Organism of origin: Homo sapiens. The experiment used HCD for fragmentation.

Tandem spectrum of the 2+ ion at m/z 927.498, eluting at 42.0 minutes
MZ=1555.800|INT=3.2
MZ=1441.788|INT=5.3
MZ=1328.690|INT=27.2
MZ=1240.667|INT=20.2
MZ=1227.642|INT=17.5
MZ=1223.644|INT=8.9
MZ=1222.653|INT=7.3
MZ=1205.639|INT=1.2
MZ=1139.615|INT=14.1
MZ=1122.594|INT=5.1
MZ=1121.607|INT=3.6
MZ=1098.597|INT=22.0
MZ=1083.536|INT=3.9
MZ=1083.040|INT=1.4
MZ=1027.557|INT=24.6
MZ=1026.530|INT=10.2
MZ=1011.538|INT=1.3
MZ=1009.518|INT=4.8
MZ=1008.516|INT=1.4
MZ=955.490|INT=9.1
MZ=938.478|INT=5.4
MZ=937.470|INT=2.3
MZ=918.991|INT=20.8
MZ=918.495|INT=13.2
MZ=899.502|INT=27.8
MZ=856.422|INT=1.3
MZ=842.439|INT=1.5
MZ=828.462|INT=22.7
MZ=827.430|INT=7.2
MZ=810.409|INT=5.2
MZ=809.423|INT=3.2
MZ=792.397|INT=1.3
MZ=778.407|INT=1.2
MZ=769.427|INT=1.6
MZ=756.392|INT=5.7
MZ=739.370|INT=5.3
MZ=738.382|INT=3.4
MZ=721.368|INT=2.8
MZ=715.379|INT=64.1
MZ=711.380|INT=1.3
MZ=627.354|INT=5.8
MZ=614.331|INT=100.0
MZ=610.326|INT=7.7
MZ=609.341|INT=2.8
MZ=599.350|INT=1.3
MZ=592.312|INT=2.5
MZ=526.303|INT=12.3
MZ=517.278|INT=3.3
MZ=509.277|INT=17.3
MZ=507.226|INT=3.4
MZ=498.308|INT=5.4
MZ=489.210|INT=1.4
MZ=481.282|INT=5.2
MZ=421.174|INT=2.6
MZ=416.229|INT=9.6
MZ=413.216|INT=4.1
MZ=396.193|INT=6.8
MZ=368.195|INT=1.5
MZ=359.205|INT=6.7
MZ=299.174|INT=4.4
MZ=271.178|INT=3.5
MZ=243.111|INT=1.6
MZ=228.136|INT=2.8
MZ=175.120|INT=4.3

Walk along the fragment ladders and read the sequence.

With a charge of 2+, the precursor at m/z 927.498 amounts to 1852.981 Da as a neutral molecule.

y ions: C-terminus first, starting mass water plus a proton (19.018):
y1 175.120: +156.102 = R
y3 359.205: +184.085 = tentatively P + S, order unknown
y4 416.229: +57.024 = G
y5 517.278: +101.049 = T
y6 614.331: +97.053 = P
y7 715.379: +101.048 = T
y8 828.462: +113.083 = L/I
y9 899.502: +71.040 = A
y10 1027.557: +128.055 = Q
y11 1098.597: +71.040 = A
y12 1227.642: +129.045 = E
y13 1328.690: +101.048 = T
y14 1441.788: +113.098 = L/I
Interval from the last y ion to the full peptide (MH+): 412.20 = residues not identified by this step

b fragments, read from the N-terminus, starting with one proton (1.007):
b ion 228.136: +227.129 = tentatively A + R, or L/I + N, or Q + V, order unknown
b ion 299.174: +71.038 = A
b ion 413.216: +114.042 = N
b ion 526.303: +113.087 = L/I
b ion 627.354: +101.051 = T
b ion 756.392: +129.038 = E
b ion 827.430: +71.038 = A
b ion 955.490: +128.060 = Q
b ion 1026.530: +71.040 = A
b ion 1139.615: +113.085 = L/I
b ion 1240.667: +101.052 = T

Putting the steps together: <227.129>ANLTEAQALTPTG<184.085>R. This is not a full sequence. Leu and Ile weigh the same, so both are written L.

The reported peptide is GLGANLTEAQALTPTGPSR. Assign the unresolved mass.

- GLG: calculated 227.127, observed 227.129
- PS: calculated 184.085, observed 184.085
Total: 1852.964 Da calculated, 1852.981 Da from the precursor.

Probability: 0.99
Fragment ions:
y1	175.120
y3	359.205
y4	416.229
y5	517.278
y6	614.331
y7	715.379
y8	828.462
y9	899.502
y10	1027.557
y11	1098.597
y12	1227.642
y13	1328.690
y14	1441.788
y15++	778.407
y17++	842.439
b3	228.136
b4	299.174
b5	413.216
b6	526.303
b7	627.354
b8	756.392
b9	827.430
b10	955.490
b11	1026.530
b12	1139.615
b13	1240.667
b5-NH3	396.193
b6-NH3	509.277
b7-H2O	609.341
b7-NH3	610.326
b8-H2O	738.382
b8-NH3	739.370
b9-H2O	809.423
b9-NH3	810.409
b10-H2O	937.470
b11-H2O	1008.516
b12-H2O	1121.607
b12-NH3	1122.594
b13-H2O	1222.653
b13-NH3	1223.644
a4	271.178
a6	498.308
parent-H2O++	918.495
parent-NH3++	918.991
internal GAN	243.111